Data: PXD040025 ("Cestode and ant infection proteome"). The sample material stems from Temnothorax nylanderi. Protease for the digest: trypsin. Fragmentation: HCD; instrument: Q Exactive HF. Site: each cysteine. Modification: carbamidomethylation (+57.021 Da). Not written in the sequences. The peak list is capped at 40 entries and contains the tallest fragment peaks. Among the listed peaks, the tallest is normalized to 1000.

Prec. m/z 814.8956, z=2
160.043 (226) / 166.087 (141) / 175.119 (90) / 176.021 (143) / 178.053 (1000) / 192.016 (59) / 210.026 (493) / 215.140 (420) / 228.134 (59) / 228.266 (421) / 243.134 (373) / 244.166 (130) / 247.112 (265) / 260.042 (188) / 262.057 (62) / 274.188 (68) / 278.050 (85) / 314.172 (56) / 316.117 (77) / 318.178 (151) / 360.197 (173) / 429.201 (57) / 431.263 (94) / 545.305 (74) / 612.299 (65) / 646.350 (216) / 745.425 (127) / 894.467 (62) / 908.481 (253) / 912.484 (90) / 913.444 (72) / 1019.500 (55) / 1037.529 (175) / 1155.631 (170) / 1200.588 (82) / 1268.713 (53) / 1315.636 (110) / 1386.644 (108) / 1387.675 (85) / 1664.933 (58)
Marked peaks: 215.140 is a2; 243.134 is b2; 314.172 is b3; 316.117 is int. EAD; 318.178 is y3; 429.201 is b4; 431.263 is y4; 545.305 is y5; 646.350 is y6; 745.425 is y7; 908.481 is y8; 1019.500 is y9-H2O; 1037.529 is y9; 1200.588 is y10; 1315.636 is y11; 1386.644 is y12
Likeliest peptide: LEADYEYVTNIGNK
Reliability: 99%
Mods: none
Calculated mass: 1627.7730 Da
Error: +2.3 ppm
Bonds covered: 10 of 13
Precursor neutral mass: 1627.777 Da
Residues whose order the peaks leave open: L1-E2, G12-K14